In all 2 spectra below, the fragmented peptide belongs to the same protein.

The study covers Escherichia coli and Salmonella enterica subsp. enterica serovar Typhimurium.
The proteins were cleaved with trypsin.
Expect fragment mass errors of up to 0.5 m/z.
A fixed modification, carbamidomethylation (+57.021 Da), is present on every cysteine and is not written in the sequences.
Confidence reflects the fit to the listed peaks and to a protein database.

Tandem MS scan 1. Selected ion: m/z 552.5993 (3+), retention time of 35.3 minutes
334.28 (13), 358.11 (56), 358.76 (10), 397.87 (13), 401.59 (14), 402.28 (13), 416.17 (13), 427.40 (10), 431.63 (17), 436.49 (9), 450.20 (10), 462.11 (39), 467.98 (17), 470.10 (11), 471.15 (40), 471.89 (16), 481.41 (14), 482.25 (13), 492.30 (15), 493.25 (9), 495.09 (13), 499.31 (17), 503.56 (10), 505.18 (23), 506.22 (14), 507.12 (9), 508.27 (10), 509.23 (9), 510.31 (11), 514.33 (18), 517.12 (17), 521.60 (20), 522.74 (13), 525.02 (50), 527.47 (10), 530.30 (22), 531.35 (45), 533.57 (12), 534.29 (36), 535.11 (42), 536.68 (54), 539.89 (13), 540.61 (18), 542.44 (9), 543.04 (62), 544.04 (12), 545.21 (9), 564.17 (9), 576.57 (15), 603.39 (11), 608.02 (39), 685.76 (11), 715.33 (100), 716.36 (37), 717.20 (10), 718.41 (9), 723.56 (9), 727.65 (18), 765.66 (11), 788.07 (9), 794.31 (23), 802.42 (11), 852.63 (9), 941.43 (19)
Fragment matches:
  358.11 y7^2
  397.87 b7^2
  416.17 y4-H2O
  431.63 y8^2
  462.11 b8-H2O^2
  471.15 b8^2
  495.09 b4
  505.18 y5
  525.02 y10^2
  715.33 y7
  716.36 y7 13C
  794.31 b7
  941.43 b8
Shortlist:
#1 TTEYIDAM[+15.9949]PIAASEK [99%]

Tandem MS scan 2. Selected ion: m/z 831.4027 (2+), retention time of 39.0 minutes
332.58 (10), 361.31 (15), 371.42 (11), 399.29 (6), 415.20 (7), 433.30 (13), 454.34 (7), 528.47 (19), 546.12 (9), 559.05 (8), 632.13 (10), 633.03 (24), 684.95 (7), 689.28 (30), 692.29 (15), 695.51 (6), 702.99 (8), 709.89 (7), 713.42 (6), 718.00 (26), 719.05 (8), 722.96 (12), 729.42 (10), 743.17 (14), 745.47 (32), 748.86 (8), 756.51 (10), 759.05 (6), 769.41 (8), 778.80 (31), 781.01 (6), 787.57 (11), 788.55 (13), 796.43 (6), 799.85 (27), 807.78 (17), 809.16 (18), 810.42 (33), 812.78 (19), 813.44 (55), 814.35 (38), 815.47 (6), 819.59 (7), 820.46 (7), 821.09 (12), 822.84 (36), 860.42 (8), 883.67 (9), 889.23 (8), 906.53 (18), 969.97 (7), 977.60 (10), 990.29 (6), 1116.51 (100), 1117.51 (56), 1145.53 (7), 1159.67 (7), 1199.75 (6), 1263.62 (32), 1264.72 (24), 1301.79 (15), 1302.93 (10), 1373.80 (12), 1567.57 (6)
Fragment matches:
  371.42 a4
  399.29 b4
  528.47 b5-H2O
  546.12 b5
  559.05 y9^2
  632.13 y5 or y10^2
  689.28 y11^2
  729.42 y6-NH3
  745.47 y12^2
  756.51 b7
  781.01 y13^2
  822.84 precursor-H2O^2
  906.53 y7
  1116.51 y9
  1117.51 y9 13C
  1159.67 b10
  1263.62 y10
  1264.72 y10 13C
  1373.80 b12
Shortlist:
#1 TALIM[+15.9949]PICNEDVNR [99%]

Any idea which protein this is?
Glucans biosynthesis glucosyltransferase H (mdoH, P62518, Escherichia coli).

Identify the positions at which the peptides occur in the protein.
TTEYIDAMPIAASEK (4-18), TALIMPICNEDVNR (244-257).

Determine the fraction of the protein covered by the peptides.
Covered residues: 29/847 (3%).